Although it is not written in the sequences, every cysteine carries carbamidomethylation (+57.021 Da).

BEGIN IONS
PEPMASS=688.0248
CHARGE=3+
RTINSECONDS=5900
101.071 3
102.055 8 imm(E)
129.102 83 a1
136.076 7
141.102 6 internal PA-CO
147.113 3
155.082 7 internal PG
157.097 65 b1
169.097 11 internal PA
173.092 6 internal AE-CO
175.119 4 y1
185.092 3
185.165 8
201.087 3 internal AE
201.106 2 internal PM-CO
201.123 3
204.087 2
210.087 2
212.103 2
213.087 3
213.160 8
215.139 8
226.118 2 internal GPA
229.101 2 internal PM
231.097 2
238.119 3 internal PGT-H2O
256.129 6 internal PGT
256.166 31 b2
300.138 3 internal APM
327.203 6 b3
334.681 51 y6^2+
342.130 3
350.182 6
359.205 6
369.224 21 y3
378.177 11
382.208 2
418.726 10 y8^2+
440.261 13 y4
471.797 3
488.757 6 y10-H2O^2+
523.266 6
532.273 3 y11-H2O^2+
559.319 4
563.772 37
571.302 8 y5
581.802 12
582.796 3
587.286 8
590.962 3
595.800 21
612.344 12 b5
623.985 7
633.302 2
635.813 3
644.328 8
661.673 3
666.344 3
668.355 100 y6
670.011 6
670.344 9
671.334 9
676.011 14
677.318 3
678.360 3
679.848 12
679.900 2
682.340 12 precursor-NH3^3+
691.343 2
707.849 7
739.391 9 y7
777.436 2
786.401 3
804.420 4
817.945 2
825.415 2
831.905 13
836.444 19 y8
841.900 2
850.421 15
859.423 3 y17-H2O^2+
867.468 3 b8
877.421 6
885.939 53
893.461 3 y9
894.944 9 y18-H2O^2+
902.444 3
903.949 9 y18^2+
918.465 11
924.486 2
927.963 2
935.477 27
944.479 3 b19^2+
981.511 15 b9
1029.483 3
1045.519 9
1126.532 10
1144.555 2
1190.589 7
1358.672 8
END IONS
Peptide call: [Carbamyl]-IVAERPGTNSTGPAPMAPPR
Probability correct: 99%
Mods: carbamylation on the N-terminus
Calculated monoisotopic mass: 2061.0426 Da
Precursor mass error: +4.9 ppm
Share of listed intensity explained: 55%
Backbone bonds with an ion: 14 of 19
Source protein: Transcription intermediary factor 1-beta (TRIM28, Q13263)
Neutral mass: 2061.053 Da
Order taken from the database: E4-R5, P6-T8, S10-T11

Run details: The biological material was derived from Homo sapiens. Recorded for this sample: material: cells; strain: 143B.TK- and its rho0 derivative (mixed); method: SILAC labelling, Q Exactive; silac mix: rho0 cells versus parental 143B.TK- cells. Proteins were subjected to digestion with trypsin. These are HCD spectra.